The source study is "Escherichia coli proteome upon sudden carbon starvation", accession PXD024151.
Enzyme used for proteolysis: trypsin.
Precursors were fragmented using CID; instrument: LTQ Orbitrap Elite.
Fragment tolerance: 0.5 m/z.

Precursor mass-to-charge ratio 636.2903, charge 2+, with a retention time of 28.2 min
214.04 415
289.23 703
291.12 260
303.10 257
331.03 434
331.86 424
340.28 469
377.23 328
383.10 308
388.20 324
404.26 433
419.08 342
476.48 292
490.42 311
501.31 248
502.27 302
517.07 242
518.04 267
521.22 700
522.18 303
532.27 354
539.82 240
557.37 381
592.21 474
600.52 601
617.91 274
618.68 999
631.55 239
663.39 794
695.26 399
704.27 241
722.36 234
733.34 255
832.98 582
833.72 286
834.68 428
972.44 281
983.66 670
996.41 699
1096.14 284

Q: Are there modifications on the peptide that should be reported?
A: Yes. Mods: oxidation on M3.

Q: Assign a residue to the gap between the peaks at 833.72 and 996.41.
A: The step is 162.69; tyrosine (Y) has residue mass 163.06 and matches it.

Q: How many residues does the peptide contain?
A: It contains 12 residues.

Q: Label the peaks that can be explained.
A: 289.23 = y3, 404.26 = y4, 532.27 = y5, 631.55 = y6, 833.72 = y8, 996.41 = y9, 722.36 = b7-H2O

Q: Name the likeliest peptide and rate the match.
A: AGM[Oxidation]YTTVQDGGR [99%]

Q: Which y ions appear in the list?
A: y3, y4, y5, y6, y8 and y9.

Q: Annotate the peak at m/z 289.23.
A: m/z 289.23 is assigned as y3, that is, the last 3 residues (GGR), charge 1+.

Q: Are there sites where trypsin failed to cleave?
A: No missed sites.